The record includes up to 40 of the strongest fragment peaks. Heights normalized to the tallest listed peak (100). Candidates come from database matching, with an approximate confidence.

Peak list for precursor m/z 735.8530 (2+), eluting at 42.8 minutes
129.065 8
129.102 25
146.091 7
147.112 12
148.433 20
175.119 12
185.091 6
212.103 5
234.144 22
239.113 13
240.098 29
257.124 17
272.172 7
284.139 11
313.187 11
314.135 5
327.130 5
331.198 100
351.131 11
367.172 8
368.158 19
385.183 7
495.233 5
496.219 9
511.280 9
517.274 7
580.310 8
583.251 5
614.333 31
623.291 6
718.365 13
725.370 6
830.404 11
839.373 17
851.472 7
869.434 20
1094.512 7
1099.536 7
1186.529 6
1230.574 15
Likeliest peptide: QQQQQSEPWPSK, confident
Mods: none
Chemical formula: C63H95N19O22
Mass error: +1.0 ppm
Explained intensity: 64%
Cleavages seen: 8 of 11
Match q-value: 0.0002
Precursor neutral mass: 1469.691 Da
Order not shown by the fragments: S6-E7
Peak labels: 147.112: y1; 234.144: y2; 331.198: y3; 517.274: y4; 614.333: y5; 830.404: y7; 257.124: b2; 385.183: b3; 129.102: y1-H2O; 313.187: y3-H2O; 239.113: b2-H2O; 240.098: b2-NH3; 367.172: b3-H2O; 368.158: b3-NH3; 495.233: b4-H2O; 496.219: b4-NH3; 623.291: b5-H2O; 185.091: int(PS); 284.139: int(PW); 314.135: int(SEP)

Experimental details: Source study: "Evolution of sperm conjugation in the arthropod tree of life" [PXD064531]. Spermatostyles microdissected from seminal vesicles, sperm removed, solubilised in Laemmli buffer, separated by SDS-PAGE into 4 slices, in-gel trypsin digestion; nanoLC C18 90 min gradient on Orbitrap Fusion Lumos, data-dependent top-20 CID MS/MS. Conditions of this sample: organism: Cuerna striata; material: spermatostyles (pooled from several males); extract: SDS-PAGE gel slice, in-gel tryptic digest; fraction: gel slice 2. Enzyme used for proteolysis: trypsin. What were the spectra measured on? Orbitrap Fusion Lumos.